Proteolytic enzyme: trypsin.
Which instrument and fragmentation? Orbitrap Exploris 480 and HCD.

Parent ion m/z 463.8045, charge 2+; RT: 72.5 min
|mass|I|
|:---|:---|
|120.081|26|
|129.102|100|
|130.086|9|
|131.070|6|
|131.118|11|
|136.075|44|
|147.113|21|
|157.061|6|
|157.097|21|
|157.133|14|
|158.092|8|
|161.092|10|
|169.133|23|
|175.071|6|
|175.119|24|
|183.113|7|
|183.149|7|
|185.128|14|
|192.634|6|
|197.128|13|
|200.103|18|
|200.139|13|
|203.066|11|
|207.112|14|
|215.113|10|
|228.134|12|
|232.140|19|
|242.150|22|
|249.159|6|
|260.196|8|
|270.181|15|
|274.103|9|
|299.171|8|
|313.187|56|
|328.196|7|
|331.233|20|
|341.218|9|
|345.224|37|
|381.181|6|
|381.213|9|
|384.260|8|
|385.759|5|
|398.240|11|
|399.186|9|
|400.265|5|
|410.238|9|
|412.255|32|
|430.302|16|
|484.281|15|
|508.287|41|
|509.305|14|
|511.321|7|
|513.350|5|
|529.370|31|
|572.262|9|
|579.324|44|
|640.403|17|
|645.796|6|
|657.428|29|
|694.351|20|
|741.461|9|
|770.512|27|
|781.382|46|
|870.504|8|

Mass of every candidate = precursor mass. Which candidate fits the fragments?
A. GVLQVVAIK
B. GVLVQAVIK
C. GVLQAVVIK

Best fit: A
b and y ion matches: 11 for A, 8 for B and 9 for C.

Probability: 99%
Annotation: {"147.113": "y1", "260.196": "y2", "331.233": "y3", "430.302": "y4", "529.370": "y5", "657.428": "y6", "770.512": "y7", "385.759": "y7^2", "157.097": "b2", "270.181": "b3", "398.240": "b4", "130.086": "y1-17", "640.403": "y6-17", "381.213": "b4-17", "129.102": "a2", "341.218": "VLQ internal"}
Likely interfering peptide: IAQVPVSDAYLGR, 3+, precursor 463.59. Ions: y1 175.119, b2 185.128, y2 232.140, b3 313.187, y3 345.224, b4 412.255, y4 508.287, b5 509.305, y5 579.324, y6 694.351, y7 781.382